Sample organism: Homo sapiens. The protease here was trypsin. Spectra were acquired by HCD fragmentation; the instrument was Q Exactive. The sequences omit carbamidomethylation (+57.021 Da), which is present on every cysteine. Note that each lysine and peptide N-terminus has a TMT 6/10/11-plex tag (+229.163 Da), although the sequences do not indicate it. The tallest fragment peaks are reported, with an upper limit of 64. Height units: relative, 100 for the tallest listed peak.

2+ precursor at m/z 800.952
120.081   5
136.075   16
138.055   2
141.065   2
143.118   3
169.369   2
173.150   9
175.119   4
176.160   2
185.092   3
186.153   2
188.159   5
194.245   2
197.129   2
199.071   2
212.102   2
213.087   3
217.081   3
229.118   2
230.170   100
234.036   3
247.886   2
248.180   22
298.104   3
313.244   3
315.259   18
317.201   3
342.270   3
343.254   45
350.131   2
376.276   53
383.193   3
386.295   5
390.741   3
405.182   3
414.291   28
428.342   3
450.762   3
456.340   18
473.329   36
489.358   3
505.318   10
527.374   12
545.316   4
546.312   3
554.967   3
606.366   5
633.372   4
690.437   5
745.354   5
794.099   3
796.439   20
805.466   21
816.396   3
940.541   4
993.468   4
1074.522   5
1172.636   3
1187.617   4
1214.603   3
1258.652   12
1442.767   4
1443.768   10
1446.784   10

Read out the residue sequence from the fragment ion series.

Charge 2+ and m/z 800.952 put the neutral mass of the precursor at 1599.889 Da.

y series, C-terminal end first, starting from the mass of water plus a proton (19.018):
y1 376.276: +357.258 = K(+229.16)
y2 505.318: +129.042 = E
y3 633.372: +128.054 = Q
y4 796.439: +163.067 = Y
y6 1074.522: +278.083 = a gap that could be D + Y, or M + M(+15.99)
y7 1187.617: +113.095 = L/I
y8 1258.652: +71.035 = A
Gap between the last y ion and the whole peptide (MH+): 342.24 = L/I with the terminal +229.16

Take a proton (1.007) as the start and read the b series from the N-terminus:
b1 343.254: +342.247 = L/I with the terminal +229.16
b2 414.291: +71.037 = A
b3 527.374: +113.083 = L/I
b4 690.437: +163.063 = Y
b5 805.466: +115.029 = D

Spectrum assigned to LALYDYQEK (calc. 1599.891 Da). These steps cannot tell L from I.

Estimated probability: 0.99
Fragment ions: [(136.075, "imm(Y)"), (230.170, "cleaved tag"), (315.259, "a1"), (343.254, "b1"), (376.276, "y1"), (386.295, "a2"), (414.291, "b2"), (505.318, "y2"), (527.374, "b3"), (633.372, "y3"), (690.437, "b4"), (796.439, "y4"), (805.466, "b5"), (1074.522, "y6"), (1187.617, "y7"), (1258.652, "y8")]